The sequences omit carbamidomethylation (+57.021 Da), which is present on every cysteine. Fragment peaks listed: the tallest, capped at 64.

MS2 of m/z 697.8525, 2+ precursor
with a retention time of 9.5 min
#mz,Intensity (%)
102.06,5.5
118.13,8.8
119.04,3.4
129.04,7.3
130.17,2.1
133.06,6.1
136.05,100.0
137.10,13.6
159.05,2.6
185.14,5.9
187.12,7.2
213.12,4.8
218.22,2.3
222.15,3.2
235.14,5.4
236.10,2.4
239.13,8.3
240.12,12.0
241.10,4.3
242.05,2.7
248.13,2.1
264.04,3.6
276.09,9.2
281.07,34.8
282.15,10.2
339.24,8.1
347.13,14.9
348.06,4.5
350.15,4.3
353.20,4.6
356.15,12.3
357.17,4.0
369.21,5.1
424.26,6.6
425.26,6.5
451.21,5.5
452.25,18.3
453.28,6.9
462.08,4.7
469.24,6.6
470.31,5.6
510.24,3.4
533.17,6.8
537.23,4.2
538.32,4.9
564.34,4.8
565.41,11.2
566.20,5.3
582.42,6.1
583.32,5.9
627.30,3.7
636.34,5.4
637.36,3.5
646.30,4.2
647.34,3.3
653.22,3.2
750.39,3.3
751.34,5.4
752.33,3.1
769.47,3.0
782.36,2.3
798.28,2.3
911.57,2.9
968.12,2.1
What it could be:
1. QKVIIADCGEYV (confidence 99%)
Formula: C61H99N15O20S
Calculated mass: 1393.6912 Da
Matched intensity: 55%
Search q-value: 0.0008
Neutral mass: 1393.690 Da
Stretches of unproven order: Q1-V3, A6-D7, C8-E10
Labelled peaks: {"y1": 118.13, "y2": 281.07, "y5": 627.30, "b3": 356.15, "b4": 469.24, "b5": 582.42, "b2-H2O": 239.13, "b2-NH3": 240.12, "b3-NH3": 339.24, "b4-H2O": 451.21, "b4-NH3": 452.25, "b5-H2O": 564.34, "b5-NH3": 565.41, "b6-NH3": 636.34, "b7-H2O": 750.39, "b7-NH3": 751.34, "imm(Y)": 136.05, "b3 iso1": 357.17, "b4-NH3 iso1": 453.28, "b7-NH3 iso1": 752.33}

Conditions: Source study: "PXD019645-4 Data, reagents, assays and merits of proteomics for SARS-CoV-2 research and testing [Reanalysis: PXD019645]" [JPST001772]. Protein cleavage by trypsin. Mass spectrometer used: Orbitrap Fusion Lumos. Fragments were measured at unit resolution, so match them within 0.5 m/z.